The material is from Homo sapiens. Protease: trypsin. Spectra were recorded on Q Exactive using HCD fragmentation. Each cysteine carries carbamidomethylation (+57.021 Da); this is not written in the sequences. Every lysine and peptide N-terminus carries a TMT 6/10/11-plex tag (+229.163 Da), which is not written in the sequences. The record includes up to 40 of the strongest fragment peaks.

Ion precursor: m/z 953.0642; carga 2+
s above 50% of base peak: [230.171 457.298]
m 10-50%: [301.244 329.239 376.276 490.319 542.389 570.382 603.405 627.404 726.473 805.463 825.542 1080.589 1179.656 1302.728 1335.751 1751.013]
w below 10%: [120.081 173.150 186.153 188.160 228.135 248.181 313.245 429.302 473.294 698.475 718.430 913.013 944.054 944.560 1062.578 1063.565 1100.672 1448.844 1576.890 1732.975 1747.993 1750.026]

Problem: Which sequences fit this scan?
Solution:
1. VQIGVVQFSDINK	high

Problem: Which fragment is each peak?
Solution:
120.081 F immonium
228.135 int(VQ)
230.171 tag ion
301.244 a1
329.239 b1
376.276 y1
429.302 a2
457.298 b2
473.294 y2-NH3
490.319 y2
542.389 a3
570.382 b3
603.405 y3
627.404 b4
698.475 a5
718.430 y4
726.473 b5
805.463 y5
825.542 b6
944.054 parent-H2O 2+
944.560 parent-NH3 2+
1062.578 y7-H2O
1063.565 y7-NH3
1080.589 y7
1100.672 b8
1179.656 y8
1302.728 b10
1335.751 y10
1448.844 y11
1576.890 y12

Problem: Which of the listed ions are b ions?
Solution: b1, b2, b3, b4, b5, b6, b8 and b10.